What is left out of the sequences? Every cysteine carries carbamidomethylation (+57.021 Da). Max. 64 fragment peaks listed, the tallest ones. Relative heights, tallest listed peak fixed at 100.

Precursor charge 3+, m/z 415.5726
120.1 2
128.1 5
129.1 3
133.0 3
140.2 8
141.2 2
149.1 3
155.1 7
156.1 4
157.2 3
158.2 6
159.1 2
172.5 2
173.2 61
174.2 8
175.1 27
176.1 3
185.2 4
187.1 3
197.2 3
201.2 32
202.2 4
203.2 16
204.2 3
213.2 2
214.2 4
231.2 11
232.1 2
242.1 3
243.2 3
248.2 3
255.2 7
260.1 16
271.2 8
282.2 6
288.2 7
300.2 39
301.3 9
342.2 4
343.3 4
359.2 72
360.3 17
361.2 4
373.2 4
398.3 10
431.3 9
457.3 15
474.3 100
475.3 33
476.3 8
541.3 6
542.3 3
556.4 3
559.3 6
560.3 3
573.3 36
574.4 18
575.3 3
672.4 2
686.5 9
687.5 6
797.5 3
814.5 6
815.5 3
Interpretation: SIVMQIVN(deam)ALR (prob. 0.98)
Modifications: deamidation on N8
Chemical formula: C54H97N15O16S
Mass error: +0.1 ppm
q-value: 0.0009
Protein: Serine/threonine-protein kinase tousled-like 1 (TLK1, Q9UKI8)
Position in protein: 563-573
Organism: Homo sapiens
Residues whose order the peaks leave open: S1-I2
Fragment annotation: 175.1 y1 +R | 288.2 y2 +L | 359.2 y3 +A | 474.3 y4 +N(deam) | 573.3 y5 +V | 686.5 y6 +I | 814.5 y7 +Q | 201.2 b2 +SI | 300.2 b3 +V | 431.3 b4 +M | 559.3 b5 +Q | 672.4 b6 +I | 158.2 y1-NH3 | 342.2 y3-NH3 | 457.3 y4-NH3 | 282.2 b3-H2O | 541.3 b5-H2O | 173.2 a2 | 360.3 y3 isotope | 475.3 y4 isotope | 560.3 b5 isotope | 574.4 y5 isotope | 815.5 y7 isotope

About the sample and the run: The sample is from Homo sapiens. The sample: strain: HEK293T; material: cells; treatment: tandem affinity purification with SFB-TLK1 bait; extract: streptavidin and S-protein affinity purified complexes. Cleavage enzyme: trypsin. Note that the instrument was Orbitrap Fusion Lumos. Expect fragment mass errors of up to 0.5 m/z.